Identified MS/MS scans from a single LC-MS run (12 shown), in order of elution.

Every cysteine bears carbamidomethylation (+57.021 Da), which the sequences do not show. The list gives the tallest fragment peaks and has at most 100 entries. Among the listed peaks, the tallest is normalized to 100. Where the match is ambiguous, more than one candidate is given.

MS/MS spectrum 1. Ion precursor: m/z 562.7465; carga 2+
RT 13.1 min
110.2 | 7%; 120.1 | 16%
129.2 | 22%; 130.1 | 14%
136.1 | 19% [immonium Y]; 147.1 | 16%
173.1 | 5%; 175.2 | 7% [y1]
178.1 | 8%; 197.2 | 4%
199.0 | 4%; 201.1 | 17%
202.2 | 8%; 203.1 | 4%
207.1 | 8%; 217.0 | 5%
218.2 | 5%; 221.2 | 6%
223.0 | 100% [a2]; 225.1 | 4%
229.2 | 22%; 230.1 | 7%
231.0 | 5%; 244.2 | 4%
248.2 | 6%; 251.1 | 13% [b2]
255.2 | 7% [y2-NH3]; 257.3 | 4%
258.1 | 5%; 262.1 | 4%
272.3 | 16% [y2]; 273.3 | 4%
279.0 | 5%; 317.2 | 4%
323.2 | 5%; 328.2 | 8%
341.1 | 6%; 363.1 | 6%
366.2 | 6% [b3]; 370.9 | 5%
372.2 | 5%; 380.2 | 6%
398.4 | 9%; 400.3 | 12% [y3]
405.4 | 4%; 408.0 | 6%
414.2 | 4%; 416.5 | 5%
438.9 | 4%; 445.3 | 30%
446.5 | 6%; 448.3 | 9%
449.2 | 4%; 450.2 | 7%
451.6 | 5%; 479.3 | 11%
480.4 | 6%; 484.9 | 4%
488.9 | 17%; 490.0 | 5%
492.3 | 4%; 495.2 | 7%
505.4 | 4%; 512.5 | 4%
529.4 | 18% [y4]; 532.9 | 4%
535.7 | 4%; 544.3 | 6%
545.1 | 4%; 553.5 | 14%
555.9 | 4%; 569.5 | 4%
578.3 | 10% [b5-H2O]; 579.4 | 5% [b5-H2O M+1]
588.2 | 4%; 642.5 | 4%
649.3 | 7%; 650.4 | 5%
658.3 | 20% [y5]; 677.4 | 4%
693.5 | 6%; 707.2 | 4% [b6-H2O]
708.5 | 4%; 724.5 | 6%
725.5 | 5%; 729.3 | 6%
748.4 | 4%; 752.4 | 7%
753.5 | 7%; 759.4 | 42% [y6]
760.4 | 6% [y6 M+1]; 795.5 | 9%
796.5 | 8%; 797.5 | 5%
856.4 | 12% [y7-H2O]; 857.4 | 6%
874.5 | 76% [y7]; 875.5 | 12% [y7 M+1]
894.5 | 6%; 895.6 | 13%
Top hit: SYDTEEQPR, very strong, 99%
Calculated monoisotopic mass: 1123.4782 Da
From protein: 6-phosphogluconolactonase (pgl, P57380)

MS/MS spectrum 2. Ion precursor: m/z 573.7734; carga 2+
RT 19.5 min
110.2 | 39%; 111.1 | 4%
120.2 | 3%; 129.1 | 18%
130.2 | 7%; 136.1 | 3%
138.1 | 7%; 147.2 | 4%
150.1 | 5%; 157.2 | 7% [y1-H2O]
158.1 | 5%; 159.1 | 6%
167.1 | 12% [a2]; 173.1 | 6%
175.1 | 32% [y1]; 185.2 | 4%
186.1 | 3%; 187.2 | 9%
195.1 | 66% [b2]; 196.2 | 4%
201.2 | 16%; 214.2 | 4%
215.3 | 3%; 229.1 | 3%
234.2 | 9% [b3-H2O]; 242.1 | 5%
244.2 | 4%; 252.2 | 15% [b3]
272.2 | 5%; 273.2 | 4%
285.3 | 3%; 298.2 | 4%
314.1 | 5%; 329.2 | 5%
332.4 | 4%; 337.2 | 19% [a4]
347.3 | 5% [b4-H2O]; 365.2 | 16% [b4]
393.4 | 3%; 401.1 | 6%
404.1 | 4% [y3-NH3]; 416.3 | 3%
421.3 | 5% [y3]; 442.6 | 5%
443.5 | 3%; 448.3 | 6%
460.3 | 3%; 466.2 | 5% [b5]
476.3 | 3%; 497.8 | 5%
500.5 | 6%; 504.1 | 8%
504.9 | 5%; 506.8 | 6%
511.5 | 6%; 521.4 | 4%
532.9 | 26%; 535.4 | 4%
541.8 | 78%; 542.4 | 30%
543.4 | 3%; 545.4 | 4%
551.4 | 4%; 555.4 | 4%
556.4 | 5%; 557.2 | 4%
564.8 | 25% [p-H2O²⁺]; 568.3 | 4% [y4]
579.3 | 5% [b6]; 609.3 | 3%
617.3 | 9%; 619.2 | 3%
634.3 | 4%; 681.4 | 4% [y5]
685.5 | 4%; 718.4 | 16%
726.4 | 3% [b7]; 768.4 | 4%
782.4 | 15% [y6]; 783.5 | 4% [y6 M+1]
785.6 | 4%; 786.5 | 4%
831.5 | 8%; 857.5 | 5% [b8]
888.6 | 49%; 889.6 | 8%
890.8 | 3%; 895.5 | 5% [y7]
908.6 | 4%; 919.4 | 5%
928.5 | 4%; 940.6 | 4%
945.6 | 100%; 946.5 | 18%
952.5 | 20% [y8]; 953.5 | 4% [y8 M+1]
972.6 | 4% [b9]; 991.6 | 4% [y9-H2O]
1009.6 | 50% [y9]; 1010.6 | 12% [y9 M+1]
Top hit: HGGITLM(+15.99)MDR, very strong, 98%
Calculated monoisotopic mass: 1145.5321 Da
From protein: Ketol-acid reductoisomerase (NADP(+)) (ilvC, P57655)

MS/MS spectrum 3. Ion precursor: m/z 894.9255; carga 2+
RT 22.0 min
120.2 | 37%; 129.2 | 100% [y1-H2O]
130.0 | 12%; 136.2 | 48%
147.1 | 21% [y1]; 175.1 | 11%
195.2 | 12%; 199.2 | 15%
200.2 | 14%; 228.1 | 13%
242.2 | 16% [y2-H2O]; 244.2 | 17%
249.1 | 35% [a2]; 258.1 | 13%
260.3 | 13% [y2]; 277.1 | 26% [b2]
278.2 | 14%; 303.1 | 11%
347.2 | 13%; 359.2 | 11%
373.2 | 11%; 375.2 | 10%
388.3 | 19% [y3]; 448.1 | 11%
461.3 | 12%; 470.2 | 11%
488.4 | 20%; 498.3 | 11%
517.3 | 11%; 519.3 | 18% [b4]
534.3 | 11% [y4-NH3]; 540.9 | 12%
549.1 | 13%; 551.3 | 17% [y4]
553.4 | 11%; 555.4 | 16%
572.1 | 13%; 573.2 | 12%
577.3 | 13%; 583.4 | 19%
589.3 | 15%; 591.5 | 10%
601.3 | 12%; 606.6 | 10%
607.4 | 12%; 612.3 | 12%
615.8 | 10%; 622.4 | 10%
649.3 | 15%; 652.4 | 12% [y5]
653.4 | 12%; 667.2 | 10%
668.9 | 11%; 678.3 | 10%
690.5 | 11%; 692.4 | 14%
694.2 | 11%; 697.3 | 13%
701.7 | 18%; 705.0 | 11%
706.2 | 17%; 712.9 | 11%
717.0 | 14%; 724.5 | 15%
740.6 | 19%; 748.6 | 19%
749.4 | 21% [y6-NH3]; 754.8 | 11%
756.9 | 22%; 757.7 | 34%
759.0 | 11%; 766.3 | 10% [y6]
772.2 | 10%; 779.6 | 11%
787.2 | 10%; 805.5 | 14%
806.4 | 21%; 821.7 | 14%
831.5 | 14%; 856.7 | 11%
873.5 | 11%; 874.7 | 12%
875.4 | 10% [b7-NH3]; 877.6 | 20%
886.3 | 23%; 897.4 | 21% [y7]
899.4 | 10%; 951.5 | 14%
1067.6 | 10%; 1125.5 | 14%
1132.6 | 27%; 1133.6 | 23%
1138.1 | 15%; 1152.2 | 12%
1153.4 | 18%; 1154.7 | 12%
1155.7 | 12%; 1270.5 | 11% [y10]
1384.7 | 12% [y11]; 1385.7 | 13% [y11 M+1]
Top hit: YIKNDEEMNTYQIK, very strong, 99%
Calculated monoisotopic mass: 1787.8400 Da
From protein: DNA gyrase subunit B (gyrB, P57126)

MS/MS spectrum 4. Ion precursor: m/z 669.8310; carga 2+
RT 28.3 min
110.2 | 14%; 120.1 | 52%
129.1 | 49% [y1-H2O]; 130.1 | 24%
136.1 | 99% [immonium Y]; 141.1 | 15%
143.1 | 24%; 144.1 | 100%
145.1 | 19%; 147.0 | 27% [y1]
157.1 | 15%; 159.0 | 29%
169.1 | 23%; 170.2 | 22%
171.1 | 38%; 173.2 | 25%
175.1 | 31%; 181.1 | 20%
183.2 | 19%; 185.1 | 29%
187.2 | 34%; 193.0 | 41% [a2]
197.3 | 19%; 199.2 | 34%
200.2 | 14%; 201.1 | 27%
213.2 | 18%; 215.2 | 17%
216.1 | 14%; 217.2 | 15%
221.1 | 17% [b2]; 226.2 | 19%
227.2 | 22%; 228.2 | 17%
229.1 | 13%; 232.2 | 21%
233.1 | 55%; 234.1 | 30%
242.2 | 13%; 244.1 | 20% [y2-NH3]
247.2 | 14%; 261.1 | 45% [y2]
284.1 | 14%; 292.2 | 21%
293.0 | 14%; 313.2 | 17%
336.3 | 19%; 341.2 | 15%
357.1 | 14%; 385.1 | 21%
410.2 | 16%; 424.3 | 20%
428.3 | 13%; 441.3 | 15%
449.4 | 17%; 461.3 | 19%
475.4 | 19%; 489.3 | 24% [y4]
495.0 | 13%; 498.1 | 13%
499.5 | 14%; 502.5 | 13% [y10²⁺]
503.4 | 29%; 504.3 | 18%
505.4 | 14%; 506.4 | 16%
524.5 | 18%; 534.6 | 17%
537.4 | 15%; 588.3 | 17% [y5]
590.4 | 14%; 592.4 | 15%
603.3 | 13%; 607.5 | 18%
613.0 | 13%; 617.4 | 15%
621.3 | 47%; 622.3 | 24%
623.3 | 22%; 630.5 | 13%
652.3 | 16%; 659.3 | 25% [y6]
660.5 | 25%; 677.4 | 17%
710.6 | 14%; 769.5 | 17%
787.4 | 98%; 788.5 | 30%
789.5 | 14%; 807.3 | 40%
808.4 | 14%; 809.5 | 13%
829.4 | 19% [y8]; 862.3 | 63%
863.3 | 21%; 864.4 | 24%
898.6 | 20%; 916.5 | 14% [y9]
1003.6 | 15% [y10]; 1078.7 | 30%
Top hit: GYDSSGLAVIDNK, very strong, 99%
Calculated monoisotopic mass: 1337.6463 Da
From protein: Glutamine--fructose-6-phosphate aminotransferase [isomerizing] (glmS, P57138)

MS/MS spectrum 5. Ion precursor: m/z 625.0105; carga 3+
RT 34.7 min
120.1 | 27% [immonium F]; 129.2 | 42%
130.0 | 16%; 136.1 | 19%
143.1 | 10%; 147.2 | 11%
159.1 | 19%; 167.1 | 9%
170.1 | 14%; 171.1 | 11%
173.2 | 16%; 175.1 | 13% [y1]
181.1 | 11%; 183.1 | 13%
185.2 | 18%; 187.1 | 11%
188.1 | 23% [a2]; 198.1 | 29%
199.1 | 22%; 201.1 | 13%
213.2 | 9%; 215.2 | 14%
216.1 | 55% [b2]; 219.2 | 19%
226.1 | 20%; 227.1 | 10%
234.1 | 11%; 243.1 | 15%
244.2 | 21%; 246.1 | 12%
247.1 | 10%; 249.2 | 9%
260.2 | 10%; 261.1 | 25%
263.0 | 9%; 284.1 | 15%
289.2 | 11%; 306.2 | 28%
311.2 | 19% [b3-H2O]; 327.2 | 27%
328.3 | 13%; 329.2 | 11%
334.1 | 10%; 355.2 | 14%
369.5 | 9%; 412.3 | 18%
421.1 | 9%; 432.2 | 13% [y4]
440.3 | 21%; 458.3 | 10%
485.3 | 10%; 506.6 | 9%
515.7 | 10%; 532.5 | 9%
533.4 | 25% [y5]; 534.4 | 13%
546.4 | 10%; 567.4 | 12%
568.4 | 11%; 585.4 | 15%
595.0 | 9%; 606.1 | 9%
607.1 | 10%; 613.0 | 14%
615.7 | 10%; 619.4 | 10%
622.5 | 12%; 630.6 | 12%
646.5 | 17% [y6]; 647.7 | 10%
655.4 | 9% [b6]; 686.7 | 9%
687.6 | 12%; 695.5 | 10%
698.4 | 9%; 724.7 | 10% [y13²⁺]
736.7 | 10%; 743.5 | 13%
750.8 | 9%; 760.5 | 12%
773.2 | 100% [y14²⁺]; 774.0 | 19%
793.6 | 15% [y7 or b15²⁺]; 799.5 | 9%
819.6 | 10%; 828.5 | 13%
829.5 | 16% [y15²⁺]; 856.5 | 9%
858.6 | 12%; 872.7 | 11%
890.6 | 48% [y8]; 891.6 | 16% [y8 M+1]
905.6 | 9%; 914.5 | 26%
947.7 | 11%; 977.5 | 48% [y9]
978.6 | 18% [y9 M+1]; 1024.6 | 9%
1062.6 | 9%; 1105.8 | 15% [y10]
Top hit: NTIPNDLKSPFITSGIR, very strong, 99%
Calculated monoisotopic mass: 1872.0105 Da
From protein: Serine hydroxymethyltransferase (glyA, P57376)

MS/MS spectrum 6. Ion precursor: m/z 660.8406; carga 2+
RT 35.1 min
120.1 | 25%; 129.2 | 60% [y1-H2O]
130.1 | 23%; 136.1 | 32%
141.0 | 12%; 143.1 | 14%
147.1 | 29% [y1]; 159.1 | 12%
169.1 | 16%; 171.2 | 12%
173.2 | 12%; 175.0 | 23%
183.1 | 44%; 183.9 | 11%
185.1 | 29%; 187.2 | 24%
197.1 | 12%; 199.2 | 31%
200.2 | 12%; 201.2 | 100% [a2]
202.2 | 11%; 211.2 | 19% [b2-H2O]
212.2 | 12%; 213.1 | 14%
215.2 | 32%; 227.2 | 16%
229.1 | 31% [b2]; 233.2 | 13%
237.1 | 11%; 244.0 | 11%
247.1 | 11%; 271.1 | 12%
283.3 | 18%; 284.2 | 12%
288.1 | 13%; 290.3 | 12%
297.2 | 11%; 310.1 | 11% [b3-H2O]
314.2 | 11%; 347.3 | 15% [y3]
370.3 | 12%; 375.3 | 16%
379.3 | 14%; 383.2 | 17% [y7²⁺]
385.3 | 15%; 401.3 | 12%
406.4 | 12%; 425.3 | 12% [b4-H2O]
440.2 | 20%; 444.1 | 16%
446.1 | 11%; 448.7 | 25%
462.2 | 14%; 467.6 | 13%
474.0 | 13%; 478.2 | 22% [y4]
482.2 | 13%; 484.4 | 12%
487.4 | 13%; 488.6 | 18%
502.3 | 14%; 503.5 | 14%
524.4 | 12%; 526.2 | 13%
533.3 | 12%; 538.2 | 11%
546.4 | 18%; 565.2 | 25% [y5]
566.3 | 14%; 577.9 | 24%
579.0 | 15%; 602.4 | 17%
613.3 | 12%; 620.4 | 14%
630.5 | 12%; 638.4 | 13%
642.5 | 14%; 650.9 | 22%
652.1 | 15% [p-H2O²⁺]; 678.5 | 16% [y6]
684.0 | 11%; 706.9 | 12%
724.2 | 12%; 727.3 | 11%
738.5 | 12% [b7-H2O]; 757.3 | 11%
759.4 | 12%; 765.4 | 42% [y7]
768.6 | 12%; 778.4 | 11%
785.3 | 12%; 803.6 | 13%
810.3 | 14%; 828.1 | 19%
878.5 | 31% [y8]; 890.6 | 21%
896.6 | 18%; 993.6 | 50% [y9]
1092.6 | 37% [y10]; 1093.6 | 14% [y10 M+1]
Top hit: EVVDLSISMAEK, very strong, 99%
Calculated monoisotopic mass: 1319.6643 Da
From protein: ATP synthase subunit b (atpF, P57120)

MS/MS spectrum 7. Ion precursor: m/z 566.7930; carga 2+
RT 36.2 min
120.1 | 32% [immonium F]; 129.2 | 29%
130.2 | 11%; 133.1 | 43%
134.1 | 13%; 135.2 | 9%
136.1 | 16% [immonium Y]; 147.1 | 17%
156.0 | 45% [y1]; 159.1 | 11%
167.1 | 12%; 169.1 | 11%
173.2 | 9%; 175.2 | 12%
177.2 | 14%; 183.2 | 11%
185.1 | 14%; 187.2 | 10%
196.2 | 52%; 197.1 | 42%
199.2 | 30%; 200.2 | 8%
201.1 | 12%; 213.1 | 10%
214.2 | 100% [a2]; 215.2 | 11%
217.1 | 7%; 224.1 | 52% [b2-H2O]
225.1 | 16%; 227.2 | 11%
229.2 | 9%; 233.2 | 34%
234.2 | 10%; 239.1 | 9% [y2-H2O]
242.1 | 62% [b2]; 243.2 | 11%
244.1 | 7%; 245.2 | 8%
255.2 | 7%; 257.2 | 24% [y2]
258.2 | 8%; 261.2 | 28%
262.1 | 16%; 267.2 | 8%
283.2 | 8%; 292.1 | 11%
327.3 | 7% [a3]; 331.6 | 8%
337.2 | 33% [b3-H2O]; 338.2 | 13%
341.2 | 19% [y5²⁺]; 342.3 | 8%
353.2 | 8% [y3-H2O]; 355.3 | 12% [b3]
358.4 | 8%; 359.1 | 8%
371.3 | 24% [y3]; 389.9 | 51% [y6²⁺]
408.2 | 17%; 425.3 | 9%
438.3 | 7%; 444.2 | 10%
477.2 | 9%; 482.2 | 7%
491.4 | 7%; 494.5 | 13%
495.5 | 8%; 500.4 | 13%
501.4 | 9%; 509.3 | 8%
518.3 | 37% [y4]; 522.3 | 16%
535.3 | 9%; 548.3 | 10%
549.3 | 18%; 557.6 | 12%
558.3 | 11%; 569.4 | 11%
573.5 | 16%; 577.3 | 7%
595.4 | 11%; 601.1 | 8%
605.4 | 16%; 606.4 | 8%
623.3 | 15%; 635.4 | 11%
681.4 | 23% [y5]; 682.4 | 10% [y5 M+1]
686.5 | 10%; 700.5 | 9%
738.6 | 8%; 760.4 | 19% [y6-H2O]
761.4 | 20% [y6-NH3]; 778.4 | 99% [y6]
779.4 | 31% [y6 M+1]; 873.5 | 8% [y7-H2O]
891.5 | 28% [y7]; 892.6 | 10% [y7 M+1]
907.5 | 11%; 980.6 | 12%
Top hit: QIIPYFNTH, very strong, 99%
Calculated monoisotopic mass: 1131.5713 Da
From protein: Flavodoxin (fldA, P57385)

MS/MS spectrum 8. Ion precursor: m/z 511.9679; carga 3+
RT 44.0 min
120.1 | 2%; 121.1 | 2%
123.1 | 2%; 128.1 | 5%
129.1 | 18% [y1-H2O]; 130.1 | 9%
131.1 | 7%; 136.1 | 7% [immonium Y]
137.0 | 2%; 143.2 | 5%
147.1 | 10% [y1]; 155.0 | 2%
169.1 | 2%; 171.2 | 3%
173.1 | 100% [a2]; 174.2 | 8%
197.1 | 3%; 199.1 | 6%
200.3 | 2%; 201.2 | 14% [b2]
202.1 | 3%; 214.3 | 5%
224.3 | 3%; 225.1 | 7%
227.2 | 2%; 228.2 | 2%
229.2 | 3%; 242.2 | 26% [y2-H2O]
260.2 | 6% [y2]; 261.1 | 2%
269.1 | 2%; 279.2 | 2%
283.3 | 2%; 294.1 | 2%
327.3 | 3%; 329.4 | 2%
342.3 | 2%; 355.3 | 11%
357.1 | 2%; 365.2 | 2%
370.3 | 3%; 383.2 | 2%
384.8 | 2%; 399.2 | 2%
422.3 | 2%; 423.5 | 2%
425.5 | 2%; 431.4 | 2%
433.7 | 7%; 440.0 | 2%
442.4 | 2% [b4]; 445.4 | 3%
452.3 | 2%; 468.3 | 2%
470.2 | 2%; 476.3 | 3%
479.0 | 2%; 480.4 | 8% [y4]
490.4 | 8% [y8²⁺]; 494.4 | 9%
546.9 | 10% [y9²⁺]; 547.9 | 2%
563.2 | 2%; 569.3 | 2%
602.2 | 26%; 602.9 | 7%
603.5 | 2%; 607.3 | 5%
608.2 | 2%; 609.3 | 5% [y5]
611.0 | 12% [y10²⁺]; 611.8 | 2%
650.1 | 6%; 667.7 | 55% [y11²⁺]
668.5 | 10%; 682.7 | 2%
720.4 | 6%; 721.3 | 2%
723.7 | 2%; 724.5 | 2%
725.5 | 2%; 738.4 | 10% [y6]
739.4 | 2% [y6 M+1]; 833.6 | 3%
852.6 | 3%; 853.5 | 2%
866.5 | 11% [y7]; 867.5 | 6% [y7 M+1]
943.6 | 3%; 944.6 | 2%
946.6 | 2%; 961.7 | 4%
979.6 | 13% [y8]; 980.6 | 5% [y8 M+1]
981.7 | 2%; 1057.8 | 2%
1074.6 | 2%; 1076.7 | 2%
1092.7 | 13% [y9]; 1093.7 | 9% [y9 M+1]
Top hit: SIIQLLKEEGYIK, very strong, 99%
Calculated monoisotopic mass: 1532.8814 Da
From protein: Small ribosomal subunit protein uS8 (rpsH, P57577)

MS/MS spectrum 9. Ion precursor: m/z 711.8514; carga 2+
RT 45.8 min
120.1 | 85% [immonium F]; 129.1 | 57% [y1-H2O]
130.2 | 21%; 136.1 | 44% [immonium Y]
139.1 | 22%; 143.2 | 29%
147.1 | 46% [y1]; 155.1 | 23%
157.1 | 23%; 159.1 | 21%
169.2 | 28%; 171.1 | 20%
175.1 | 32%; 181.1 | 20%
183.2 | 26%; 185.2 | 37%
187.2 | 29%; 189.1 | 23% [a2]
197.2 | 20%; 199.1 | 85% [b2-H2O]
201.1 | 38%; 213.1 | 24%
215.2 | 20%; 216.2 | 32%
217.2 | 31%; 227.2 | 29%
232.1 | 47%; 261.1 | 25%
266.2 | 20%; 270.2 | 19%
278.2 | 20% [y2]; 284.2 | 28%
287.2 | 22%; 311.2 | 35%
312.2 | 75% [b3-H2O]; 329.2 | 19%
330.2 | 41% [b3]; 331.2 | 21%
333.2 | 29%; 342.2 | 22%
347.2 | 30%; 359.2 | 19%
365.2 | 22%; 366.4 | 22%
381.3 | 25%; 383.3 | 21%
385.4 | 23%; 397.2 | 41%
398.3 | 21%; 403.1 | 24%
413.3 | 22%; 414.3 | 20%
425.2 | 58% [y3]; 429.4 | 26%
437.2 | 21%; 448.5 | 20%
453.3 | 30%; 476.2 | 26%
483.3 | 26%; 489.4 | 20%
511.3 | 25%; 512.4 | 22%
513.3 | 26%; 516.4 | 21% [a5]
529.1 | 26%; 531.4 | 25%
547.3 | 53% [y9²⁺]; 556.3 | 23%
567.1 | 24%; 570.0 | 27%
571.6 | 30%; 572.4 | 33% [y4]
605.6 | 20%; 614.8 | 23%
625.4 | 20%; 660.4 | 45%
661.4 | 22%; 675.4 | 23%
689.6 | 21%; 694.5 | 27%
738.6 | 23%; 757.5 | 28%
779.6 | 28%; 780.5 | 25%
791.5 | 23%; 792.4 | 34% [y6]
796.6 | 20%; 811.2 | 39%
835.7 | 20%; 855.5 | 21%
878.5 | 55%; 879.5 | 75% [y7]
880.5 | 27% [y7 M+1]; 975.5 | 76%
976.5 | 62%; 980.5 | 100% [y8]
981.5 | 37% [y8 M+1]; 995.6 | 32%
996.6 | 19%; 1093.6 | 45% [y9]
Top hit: ESLITSGYFFMK, very strong, 99%
Calculated monoisotopic mass: 1421.6901 Da
From protein: 1-deoxy-D-xylulose 5-phosphate reductoisomerase (dxr, P57329)

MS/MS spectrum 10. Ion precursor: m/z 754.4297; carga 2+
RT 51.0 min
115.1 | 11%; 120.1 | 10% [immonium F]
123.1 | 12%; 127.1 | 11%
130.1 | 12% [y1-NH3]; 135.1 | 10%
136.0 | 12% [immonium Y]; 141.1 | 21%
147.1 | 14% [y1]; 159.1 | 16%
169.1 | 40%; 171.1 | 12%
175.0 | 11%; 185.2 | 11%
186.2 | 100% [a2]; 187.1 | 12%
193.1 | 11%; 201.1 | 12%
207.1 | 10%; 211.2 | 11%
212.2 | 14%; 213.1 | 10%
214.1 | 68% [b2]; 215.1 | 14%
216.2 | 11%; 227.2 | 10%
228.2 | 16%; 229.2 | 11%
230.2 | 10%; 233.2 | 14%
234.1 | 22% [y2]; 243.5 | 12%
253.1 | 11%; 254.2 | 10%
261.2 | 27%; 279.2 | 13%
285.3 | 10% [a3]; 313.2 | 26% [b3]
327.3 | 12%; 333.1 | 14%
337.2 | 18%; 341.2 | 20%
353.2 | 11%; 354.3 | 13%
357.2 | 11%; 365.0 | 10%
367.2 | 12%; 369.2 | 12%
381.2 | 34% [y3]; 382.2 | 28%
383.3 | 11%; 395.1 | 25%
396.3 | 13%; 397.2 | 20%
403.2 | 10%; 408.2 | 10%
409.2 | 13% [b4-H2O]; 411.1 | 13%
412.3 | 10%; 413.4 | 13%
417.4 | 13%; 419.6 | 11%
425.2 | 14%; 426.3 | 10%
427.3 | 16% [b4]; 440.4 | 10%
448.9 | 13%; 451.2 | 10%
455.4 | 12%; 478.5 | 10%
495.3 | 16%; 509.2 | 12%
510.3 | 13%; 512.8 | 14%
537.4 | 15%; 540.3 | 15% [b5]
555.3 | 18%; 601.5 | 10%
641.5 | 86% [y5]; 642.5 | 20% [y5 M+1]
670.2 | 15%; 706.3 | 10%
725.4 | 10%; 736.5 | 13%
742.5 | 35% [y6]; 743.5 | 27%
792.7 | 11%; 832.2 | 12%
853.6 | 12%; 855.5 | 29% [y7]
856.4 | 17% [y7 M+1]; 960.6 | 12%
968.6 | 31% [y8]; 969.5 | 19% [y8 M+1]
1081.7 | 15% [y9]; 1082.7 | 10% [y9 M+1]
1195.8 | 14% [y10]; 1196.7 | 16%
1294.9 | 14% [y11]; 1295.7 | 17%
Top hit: NVVNLLLTPYFSK, very strong, 99%
Calculated monoisotopic mass: 1506.8446 Da
From protein: 6-phosphogluconate dehydrogenase, decarboxylating (gnd, P57208)

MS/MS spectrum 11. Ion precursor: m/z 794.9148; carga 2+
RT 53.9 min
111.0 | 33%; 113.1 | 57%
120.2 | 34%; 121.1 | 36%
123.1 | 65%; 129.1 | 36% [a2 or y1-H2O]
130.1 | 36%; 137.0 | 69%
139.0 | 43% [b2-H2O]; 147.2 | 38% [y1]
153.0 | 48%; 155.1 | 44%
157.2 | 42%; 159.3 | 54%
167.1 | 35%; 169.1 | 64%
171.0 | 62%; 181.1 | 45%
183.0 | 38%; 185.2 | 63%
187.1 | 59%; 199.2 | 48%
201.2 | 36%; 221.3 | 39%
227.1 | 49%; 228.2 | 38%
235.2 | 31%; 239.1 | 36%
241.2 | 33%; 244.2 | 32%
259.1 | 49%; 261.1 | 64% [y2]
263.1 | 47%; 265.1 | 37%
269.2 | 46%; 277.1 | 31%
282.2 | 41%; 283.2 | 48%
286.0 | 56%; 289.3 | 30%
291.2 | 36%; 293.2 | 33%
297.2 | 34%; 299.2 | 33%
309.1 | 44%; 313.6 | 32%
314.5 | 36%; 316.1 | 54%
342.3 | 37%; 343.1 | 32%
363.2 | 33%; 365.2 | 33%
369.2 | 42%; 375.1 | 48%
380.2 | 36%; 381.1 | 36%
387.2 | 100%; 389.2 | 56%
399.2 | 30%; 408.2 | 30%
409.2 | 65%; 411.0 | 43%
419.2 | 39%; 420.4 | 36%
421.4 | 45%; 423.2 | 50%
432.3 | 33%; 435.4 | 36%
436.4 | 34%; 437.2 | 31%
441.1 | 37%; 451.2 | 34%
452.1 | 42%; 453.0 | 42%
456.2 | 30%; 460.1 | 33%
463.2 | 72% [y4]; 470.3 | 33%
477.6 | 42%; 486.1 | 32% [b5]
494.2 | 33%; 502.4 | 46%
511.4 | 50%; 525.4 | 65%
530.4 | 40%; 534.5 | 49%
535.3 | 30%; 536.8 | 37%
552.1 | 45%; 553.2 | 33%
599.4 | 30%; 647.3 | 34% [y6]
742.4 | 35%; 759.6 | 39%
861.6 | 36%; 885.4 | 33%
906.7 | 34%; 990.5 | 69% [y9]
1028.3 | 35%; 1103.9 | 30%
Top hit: VGEEAIETILAAMNK, very strong, 99%
Calculated monoisotopic mass: 1587.8178 Da
From protein: Histidine biosynthesis bifunctional protein HisIE (hisI, P57207)

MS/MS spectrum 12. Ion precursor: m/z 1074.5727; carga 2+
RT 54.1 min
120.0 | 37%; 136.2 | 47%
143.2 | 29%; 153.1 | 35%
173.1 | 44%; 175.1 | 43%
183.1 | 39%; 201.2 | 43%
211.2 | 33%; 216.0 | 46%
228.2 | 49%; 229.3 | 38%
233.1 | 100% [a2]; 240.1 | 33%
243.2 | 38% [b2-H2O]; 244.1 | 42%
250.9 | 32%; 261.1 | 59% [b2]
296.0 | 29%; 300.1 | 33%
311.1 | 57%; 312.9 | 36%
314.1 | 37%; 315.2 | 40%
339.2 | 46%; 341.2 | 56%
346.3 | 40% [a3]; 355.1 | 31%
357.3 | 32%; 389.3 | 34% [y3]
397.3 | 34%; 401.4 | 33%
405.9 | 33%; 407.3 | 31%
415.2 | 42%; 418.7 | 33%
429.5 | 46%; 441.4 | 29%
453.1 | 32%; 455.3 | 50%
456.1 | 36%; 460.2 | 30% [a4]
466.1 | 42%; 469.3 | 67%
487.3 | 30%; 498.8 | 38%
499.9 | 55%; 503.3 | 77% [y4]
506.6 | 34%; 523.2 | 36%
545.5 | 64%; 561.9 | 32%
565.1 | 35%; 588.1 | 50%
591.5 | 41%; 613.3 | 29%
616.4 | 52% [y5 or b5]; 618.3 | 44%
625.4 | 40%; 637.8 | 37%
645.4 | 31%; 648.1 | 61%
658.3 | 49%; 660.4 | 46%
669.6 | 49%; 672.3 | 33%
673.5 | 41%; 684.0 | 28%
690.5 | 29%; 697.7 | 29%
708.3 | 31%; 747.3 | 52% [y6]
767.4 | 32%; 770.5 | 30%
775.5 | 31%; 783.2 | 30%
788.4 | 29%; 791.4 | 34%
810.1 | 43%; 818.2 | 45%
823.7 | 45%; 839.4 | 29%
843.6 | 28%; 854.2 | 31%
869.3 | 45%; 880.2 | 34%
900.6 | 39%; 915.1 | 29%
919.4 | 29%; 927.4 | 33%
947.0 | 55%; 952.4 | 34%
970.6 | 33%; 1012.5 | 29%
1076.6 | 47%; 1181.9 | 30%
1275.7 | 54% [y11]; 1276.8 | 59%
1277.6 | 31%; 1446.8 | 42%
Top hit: FILNQSGISLNDVMINLEK, strong, 90%
Calculated monoisotopic mass: 2147.1296 Da
From protein: Flagellar hook-basal body complex protein FliE (fliE, P57174)

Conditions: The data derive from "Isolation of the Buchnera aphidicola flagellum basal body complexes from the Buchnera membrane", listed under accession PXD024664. Organism: Buchnera aphidicola str. APS (Acyrthosiphon pisum). The digestion used trypsin. Instrument = Orbitrap Fusion. MS2 resolution: low (0.5 m/z tolerance).